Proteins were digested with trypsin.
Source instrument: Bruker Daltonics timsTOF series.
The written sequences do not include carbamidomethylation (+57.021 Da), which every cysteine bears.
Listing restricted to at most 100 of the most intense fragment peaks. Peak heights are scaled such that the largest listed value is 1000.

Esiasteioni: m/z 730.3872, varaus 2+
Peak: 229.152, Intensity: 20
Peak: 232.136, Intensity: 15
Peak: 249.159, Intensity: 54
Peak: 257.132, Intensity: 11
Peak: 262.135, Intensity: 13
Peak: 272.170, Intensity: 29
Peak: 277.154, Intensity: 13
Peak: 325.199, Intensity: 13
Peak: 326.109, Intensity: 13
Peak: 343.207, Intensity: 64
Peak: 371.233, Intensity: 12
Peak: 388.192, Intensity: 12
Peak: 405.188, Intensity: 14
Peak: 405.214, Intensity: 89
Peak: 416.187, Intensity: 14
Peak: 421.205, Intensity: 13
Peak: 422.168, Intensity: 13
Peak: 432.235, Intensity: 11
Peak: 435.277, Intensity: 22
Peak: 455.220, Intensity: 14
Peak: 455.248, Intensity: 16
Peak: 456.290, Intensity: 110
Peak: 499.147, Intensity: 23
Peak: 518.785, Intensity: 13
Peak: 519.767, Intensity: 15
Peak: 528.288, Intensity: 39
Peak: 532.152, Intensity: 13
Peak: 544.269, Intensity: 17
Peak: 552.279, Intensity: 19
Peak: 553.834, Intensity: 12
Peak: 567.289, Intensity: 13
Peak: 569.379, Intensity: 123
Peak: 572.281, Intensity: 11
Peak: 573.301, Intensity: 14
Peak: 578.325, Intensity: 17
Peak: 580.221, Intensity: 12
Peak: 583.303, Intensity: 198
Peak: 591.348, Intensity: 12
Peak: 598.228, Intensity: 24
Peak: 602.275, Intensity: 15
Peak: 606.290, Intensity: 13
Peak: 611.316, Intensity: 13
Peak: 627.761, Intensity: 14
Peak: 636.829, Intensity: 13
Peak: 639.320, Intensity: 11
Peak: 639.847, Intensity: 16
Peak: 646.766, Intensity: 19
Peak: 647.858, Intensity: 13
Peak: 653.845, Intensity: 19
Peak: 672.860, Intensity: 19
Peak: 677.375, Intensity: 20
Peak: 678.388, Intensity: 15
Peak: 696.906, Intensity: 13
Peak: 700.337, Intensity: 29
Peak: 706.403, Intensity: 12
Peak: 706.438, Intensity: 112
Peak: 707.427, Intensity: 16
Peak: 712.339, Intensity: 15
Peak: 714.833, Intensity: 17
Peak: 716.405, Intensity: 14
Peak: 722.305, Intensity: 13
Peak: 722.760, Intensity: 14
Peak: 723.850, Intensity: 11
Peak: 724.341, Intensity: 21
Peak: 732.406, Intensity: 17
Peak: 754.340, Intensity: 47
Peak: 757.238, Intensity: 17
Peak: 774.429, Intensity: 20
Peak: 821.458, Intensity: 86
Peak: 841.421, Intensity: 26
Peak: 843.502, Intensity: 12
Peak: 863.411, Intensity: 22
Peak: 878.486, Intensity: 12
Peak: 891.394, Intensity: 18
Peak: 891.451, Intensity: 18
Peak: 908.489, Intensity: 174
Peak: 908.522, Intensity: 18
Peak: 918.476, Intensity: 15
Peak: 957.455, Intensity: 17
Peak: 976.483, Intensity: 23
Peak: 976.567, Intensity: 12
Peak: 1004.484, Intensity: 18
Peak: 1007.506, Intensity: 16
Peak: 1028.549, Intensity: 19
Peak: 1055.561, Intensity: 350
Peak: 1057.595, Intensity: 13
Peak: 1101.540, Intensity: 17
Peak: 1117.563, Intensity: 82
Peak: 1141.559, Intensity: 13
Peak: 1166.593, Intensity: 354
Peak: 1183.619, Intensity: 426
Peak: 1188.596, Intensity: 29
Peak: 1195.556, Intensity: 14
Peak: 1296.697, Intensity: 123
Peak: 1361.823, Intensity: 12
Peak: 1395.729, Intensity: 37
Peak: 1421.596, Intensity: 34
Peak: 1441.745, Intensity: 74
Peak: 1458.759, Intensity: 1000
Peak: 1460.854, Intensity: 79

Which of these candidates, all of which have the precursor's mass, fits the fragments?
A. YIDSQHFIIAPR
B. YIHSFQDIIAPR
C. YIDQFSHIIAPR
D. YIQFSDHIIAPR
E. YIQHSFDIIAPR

D fits best. Looking at matched b and y ions, we get 11 for A, 11 for B, 13 for C, 20 for D and 14 for E.

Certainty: firm, 99%
Marked peaks: y2 (272.170); y3 (343.207); y4 (456.290); y5 (569.379); y6 (706.438); y7 (821.458); y8 (908.489); y9 (1055.561); y9(2+) (528.288); y10 (1183.619); y11 (1296.697); b2 (277.154); b3 (405.214); b4 (552.279); b5 (639.320); b6 (754.340); b7 (891.394); b8 (1004.484); b9 (1117.563); b10 (1188.596); y3-H2O (325.199); y8-NH3 (891.451); y9-NH3(2+) (519.767); y10-NH3 (1166.593); y10-H2O(2+) (583.303); y11-H2O(2+) (639.847); b3-NH3 (388.192); a2 (249.159); a5 (611.316); a8 (976.483)